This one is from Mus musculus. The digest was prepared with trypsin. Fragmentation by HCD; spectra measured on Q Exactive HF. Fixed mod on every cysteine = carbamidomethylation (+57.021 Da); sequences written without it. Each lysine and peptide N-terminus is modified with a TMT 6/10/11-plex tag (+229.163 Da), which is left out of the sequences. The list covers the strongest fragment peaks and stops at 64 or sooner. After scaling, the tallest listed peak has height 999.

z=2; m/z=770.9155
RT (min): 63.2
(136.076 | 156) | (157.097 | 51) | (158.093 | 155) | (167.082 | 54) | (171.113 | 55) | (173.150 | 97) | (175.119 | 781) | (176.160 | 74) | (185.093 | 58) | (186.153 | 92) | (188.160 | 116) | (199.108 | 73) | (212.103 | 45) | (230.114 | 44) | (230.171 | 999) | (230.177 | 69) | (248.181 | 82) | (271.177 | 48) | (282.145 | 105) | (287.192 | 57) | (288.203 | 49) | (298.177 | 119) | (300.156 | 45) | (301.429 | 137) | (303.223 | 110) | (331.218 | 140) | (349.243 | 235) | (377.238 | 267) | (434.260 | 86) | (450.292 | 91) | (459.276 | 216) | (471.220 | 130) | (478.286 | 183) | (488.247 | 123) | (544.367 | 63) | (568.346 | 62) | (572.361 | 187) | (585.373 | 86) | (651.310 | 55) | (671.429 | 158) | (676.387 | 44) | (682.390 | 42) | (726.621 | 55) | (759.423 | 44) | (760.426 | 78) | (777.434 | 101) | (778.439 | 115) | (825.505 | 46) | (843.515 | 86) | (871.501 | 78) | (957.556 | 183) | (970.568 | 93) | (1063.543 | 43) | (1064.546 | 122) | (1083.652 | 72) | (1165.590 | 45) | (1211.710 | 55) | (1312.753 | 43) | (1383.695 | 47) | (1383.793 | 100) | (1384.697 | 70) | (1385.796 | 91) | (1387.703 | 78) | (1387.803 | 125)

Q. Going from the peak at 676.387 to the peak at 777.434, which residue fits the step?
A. The step is 101.047; threonine (T) has residue mass 101.048 and matches it.

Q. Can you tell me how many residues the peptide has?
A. Number of residues: 11.

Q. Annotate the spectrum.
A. 136.076 [Y immonium], 158.093 [y1-NH3], 175.119 [y1], 230.171 [whole tag], 282.145 [TPT-H2O internal], 300.156 [TPT internal], 349.243 [a1], 377.238 [b1], 450.292 [a2], 471.220 [y4-NH3], 478.286 [b2], 488.247 [y4], 651.310 [y5], 676.387 [b4], 759.423 [b5-H2O], 777.434 [b5], 1063.543 [y9]

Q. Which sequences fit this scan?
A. FTPTTIYPTDR
Confidence: almost certain, 99%